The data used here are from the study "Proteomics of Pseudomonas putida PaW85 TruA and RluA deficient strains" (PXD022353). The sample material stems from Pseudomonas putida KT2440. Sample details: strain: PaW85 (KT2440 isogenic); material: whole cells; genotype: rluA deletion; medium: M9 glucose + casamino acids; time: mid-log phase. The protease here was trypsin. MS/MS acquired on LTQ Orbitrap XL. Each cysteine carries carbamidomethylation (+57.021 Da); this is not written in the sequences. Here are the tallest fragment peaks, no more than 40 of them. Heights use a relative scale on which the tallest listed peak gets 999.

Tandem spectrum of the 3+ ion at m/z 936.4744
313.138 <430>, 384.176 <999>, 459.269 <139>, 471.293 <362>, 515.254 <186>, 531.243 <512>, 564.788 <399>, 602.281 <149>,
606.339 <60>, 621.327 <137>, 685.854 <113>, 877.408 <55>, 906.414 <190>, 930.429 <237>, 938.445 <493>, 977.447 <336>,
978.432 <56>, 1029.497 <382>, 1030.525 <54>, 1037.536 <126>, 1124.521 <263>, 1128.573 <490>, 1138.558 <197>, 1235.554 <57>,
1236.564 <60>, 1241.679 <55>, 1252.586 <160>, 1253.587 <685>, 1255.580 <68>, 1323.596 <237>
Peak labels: y4 = 459.269, y5 = 606.339, y8 = 938.445, y9 = 1037.536, y10 = 1138.558, y11 = 1253.587, b8 = 930.429, b9 = 1029.497, b9 2+ = 515.254, b10 = 1128.573, b10 2+ = 564.788, b11 = 1241.679, b11 2+ = 621.327, b12 2+ = 685.854, y11-NH3 = 1236.564
Proposed peptides:
1. RVDAELMDVVLEALDTVNSMFGQVR, 90%
Precursor error: +0.7 ppm
Matched intensity: 49%
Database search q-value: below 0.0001
Source protein: Chemotaxis protein CheA (cheA, Q88EW4)
Protein's organism: Pseudomonas putida
Stretches of unproven order: R1-D8, A13-L14, N18-M20, G22-R25